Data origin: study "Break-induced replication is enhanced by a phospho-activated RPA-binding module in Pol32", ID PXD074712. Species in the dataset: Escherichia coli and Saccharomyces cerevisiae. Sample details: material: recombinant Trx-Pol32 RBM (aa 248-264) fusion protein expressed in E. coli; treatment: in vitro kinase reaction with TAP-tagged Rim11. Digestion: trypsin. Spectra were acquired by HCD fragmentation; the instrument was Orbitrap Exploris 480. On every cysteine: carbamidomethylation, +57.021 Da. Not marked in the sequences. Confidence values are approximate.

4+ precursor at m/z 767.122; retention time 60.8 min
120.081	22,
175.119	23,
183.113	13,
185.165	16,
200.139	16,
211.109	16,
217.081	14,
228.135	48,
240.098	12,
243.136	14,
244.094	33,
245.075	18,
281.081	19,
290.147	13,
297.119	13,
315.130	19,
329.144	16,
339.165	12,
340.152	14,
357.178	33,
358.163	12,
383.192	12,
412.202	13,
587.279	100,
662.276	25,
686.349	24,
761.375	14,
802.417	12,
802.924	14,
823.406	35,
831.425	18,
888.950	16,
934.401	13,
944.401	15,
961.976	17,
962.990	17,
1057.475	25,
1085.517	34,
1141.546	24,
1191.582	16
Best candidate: LNEAEQVLDMFGDHFGLNIVHVPAEDR
Reliability: highly likely
Other candidates: -
PTMs: none
Calculated mass: 3064.4713 Da
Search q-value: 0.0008
Source protein: GMP synthase [glutamine-hydrolyzing] (guaA, P64295)
Residues: 267-293
Ion assignments: 120.081 [F immonium], 175.119 [y1], 200.139 [a2], 211.109 [b2-NH3], 217.081 [ED-CO internal], 228.135 [b2], 244.094 [NE internal], 245.075 [ED internal], 290.147 [y2], 297.119 [NEA-H2O internal], 315.130 [NEA internal], 329.144 [AEQ internal], 339.165 [b3-H2O], 340.152 [b3-NH3], 357.178 [b3], 412.202 [y7^2], 587.279 [y5], 686.349 [y6], 761.375 [y20^3], 802.417 [y14^2], 802.924 [y14^2+i], 823.406 [y7], 961.976 [y17^2], 1141.546 [y20^2]